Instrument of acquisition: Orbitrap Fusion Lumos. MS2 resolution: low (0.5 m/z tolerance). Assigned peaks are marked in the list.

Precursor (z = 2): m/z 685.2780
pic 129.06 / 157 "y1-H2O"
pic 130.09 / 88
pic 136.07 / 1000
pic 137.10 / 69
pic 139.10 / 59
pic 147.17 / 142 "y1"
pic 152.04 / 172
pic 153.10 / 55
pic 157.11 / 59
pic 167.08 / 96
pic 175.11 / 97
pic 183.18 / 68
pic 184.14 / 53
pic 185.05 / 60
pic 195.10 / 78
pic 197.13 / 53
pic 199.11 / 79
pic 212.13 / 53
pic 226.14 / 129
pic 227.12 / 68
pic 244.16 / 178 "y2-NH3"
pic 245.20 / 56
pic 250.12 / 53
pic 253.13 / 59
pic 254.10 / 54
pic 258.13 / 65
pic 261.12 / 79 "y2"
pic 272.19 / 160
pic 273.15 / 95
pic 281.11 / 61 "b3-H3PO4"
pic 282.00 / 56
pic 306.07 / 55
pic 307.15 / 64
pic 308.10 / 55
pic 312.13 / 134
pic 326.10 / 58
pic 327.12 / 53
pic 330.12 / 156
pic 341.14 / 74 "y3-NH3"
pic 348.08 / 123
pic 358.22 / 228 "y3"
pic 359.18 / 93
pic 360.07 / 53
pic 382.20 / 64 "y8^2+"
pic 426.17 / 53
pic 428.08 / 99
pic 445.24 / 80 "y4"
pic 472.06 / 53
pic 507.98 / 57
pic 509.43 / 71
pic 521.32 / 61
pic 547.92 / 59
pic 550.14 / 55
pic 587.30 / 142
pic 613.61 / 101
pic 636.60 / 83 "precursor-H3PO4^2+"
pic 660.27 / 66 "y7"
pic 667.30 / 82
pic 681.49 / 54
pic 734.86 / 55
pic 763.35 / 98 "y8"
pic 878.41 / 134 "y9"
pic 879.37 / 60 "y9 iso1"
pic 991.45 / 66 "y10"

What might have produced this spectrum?
NS(+79.97)PLDCGSASPNK
Confidence: 99%